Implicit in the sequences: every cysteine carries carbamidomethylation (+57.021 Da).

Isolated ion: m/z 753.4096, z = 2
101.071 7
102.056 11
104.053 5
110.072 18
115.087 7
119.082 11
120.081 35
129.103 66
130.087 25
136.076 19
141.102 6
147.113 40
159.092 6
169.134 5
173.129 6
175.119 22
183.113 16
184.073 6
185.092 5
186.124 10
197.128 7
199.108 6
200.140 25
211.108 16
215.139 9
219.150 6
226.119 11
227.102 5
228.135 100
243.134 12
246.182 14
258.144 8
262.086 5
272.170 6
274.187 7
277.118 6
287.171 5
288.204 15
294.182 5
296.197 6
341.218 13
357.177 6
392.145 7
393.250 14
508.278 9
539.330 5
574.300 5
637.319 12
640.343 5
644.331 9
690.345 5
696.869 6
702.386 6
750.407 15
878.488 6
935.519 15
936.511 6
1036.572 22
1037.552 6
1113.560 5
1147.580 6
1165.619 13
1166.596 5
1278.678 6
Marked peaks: 147.11 (y1 +K); 246.18 (y2 +V); 393.25 (y3 +F); 508.28 (y4 +D); 637.32 (y5 +E); 750.41 (y6 +I); 878.49 (y7 +K); 935.52 (y8 +G); 1036.57 (y9 +T); 1165.62 (y10 +E); 1278.68 (y11 +L); 696.87 (y12++ +N); 228.14 (b2 +IN); 341.22 (b3 +L); 129.10 (y1-H2O); 130.09 (y1-NH3); 574.30 (y10-H2O++); 211.11 (b2-NH3); 200.14 (a2); 186.12 (internal GK); 215.14 (internal LE-CO); 243.13 (internal LE); 287.17 (internal TGK); 357.18 (internal NLE); 392.15 (internal EDF); 102.06 (immonium E); 120.08 (immonium F)
Assignment: INLETGKIEDFVK
Certainty: 0.90
Formula: C68H112N16O22 | Calculated monoisotopic mass: 1504.8137 Da | Precursor error: -6.0 ppm | Explained intensity: 64% | Backbone bonds with an ion: 12 of 12 | Organism: Neurospora crassa | Neutral mass: 1504.805 Da | Order not shown by the fragments: none

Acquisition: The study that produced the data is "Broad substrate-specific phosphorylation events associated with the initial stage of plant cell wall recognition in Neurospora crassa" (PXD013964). Sample source (organism): Neurospora crassa. Sample conditions: strain: FGSC 2489; genotype: wild type; medium: Vogel's salts, pre-grown on 2% sucrose; treatment: D-galacturonic acid + L-rhamnose; dose: 1 mM each; time: 2 minute. Protease for the digest: trypsin. Mass spectrometer used: Q Exactive.